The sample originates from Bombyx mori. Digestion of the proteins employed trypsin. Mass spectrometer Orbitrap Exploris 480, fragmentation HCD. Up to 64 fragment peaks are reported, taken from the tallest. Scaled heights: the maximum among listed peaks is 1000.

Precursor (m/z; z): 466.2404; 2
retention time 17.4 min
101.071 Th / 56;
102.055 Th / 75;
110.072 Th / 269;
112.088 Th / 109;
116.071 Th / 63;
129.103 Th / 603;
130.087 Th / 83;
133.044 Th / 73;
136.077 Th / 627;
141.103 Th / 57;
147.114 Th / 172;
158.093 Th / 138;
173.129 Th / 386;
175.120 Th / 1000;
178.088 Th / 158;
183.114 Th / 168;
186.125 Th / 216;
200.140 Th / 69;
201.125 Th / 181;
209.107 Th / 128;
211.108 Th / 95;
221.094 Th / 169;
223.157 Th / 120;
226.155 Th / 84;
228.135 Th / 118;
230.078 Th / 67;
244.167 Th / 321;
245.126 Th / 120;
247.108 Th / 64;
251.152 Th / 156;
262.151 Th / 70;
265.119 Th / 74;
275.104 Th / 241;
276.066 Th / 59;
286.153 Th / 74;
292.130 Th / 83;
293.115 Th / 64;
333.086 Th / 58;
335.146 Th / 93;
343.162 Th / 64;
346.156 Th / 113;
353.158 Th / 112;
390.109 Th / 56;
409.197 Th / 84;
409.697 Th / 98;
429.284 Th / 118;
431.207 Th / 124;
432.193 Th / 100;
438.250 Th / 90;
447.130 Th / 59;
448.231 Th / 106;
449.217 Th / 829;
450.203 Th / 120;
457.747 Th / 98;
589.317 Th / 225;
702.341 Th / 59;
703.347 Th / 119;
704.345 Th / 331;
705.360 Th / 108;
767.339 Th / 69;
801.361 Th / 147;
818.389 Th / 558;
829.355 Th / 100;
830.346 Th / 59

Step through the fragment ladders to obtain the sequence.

Precursor m/z 466.2404 at 2+ works out to 930.466 Da neutral mass.

y ladder, read from the C-terminal end, beginning with water plus a proton (19.018):
y1 147.114: +128.096 = K
y2 244.167: +97.053 = P
y4 429.284: +185.117 = possibly G + K
y5 589.317: +160.033 = C(+57.02)
y6 704.345: +115.028 = D
y7 818.389: +114.044 = N
Remaining mass between the last y ion and MH+: 113.08 = L/I

b ladder (N-terminus first), start = proton (1.007):
b2 228.135: +227.128 = possibly A + R, or L/I + N, or Q + V
b3 343.162: +115.027 = D

Result: LNDC(cam)(185.117 Da)PK, incomplete where a mass is shown. Each L may be isoleucine.

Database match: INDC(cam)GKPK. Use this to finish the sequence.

The gap of 185.117 is GK, calculated 185.116.
The whole peptide comes to 930.459 Da, against 930.466 measured.

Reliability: 0.99
Ions assigned:
- 147.114: y1
- 244.167: y2
- 429.284: y4
- 589.317: y5
- 704.345: y6
- 818.389: y7
- 409.697: y7²⁺
- 228.135: b2
- 343.162: b3
- 129.103: y1-H2O
- 130.087: y1-NH3
- 226.155: y2-H2O
- 801.361: y7-NH3
- 211.108: b2-NH3
- 200.140: a2
- 333.086: int. DC(cam)G
- 346.156: int. C(cam)GK
- 390.109: int. NDC(cam)
- 447.130: int. NDC(cam)G
- 133.044: imm C(cam)